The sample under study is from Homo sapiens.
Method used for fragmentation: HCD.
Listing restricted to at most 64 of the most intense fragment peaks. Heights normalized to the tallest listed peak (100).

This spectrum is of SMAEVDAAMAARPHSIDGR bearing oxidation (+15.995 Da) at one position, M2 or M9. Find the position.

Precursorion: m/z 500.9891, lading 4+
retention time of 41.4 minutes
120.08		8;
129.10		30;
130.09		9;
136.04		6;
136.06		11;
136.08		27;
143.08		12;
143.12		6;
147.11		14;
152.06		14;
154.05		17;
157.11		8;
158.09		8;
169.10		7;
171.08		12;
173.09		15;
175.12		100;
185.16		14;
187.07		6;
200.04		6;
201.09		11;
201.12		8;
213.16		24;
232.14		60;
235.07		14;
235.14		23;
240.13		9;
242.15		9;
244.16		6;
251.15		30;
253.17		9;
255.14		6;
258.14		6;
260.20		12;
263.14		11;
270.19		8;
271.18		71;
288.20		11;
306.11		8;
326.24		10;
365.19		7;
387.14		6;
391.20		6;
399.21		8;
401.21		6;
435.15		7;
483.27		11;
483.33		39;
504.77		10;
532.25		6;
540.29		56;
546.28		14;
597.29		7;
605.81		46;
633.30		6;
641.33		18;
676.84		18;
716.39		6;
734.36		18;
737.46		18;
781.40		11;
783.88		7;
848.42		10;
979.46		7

The ion evidence from y11++ at 605.81, y13++ at 676.84 and y14++ at 734.36 matches a modified M2 and not a modification on M9. The site is M2: SM[Oxidation]AEVDAAMAARPHSIDGR.

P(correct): 99%
Peak labels: 157.11 [y1-H2O] | 158.09 [y1-NH3] | 171.08 [b2-CH4SO] | 175.12 [y1] | 232.14 [y2] | 235.07 [b2] | 306.11 [b3] | 391.20 [y7++] | 435.15 [b4] | 504.77 [y9++] | 540.29 [y10++] | 597.29 [y11-NH3++] | 605.81 [y11++] | 641.33 [y12++] | 676.84 [y13++] | 734.36 [y14++] | 781.40 [y7] | 848.42 [y16++]